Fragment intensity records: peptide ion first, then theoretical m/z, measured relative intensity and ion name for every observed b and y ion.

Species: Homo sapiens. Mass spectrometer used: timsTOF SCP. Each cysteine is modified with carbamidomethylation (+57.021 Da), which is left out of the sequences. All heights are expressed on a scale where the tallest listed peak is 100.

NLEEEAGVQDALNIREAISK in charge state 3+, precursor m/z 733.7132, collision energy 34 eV
228.134 [49.78] b2
357.177 [20.61] b3
486.219 [17.16] b4
615.262 [38.21] b5
686.299 [36.91] b6
757.420 [47.22] y14++
792.939 [26.17] y15++
857.460 [41.63] y16++
921.981 [100.00] y17++
986.503 [34.77] y18++

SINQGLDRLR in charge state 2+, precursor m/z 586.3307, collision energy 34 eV
315.166 [39.45] b3
443.225 [33.52] b4
444.304 [100.00] y3
500.246 [42.70] b5
559.331 [39.45] y4
728.357 [31.35] b7
729.437 [37.30] y6
857.495 [33.52] y7
884.458 [35.67] b8
971.538 [35.13] y8
997.543 [33.52] b9

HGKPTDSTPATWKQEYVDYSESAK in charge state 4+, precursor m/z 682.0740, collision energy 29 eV
261.132 [41.26] y5++
305.182 [33.91] y3
412.698 [3.50] b8++
449.711 [41.60] y8++
461.225 [48.95] b9++
496.743 [37.06] b10++
521.257 [29.37] y5
521.283 [31.13] b5
547.267 [51.03] b11++
636.310 [6.99] b6
659.794 [38.11] y11++
684.320 [16.43] y6
704.354 [29.37] b13++
723.342 [24.48] b7
723.841 [31.81] y12++
799.347 [33.57] y7
816.881 [29.03] y13++
824.390 [24.48] b8
867.404 [34.62] y14++
898.415 [29.71] y8
902.923 [17.14] y15++
951.449 [100.00] y16++
963.971 [3.85] b17++
992.480 [16.09] b10
1061.479 [34.28] y9
1190.521 [23.43] y10

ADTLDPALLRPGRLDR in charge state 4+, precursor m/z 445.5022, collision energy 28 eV
401.203 [82.52] b4
403.230 [86.52] y3
583.859 [100.00] y10++
632.386 [63.48] y11++
689.899 [96.83] y12++
713.405 [87.30] y6
910.488 [7.14] b9
1163.642 [46.02] b11

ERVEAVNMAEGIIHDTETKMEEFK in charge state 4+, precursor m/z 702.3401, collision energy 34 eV
293.153 [19.12] b5++
294.181 [27.61] y2
342.687 [34.94] b6++
385.219 [11.20] b3
399.709 [36.11] b7++
406.205 [21.24] y6++
423.224 [22.20] y3
456.728 [26.44] y7++
465.229 [21.62] b8++
500.748 [25.68] b9++
514.262 [22.97] b4
521.250 [21.42] y8++
552.266 [14.28] y4
565.269 [23.17] b10++
571.774 [18.92] y9++
585.299 [72.41] b5
593.780 [24.90] b11++
629.287 [24.33] y10++
683.307 [24.51] y5
684.367 [77.78] b6
697.816 [38.60] y11++
754.359 [33.79] y12++
798.410 [100.00] b7
810.901 [27.81] y13++
811.402 [22.58] y6
832.907 [21.42] b15++
839.411 [47.68] y14++
903.933 [75.49] y15++
912.450 [4.25] y7
929.451 [19.89] b8
939.451 [50.00] y16++
947.952 [38.43] b17++
998.476 [17.37] b18++
1000.488 [29.54] b9
1004.971 [27.42] y17++
1041.492 [15.64] y8
1061.993 [25.29] y18++
1062.523 [7.53] b19++
1128.043 [17.37] b20++
1129.531 [14.48] b10
1186.552 [26.83] b11
1257.567 [1.74] y10
1299.636 [7.14] b12
1507.710 [4.44] y12

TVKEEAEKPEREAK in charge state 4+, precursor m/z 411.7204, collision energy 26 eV
347.193 [36.94] y3
365.198 [79.83] y6++
429.246 [45.53] y7++
458.261 [20.15] b4
493.767 [52.59] y8++
503.294 [37.70] y4
529.285 [64.16] y9++
587.304 [25.76] b5
593.807 [37.30] y10++
632.336 [25.37] y5
658.328 [100.00] y11++
658.341 [38.06] b6
722.376 [45.14] y12++
729.389 [37.70] y6
857.484 [17.91] y7
986.527 [26.86] y8
1057.564 [10.82] y9

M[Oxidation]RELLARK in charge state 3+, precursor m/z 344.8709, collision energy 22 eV
303.214 [10.17] y2
304.144 [25.07] b2
374.251 [88.82] y3
433.186 [32.89] b3
443.285 [40.33] y7++
487.335 [100.00] y4
546.270 [68.46] b4
600.419 [42.38] y5
659.354 [12.88] b5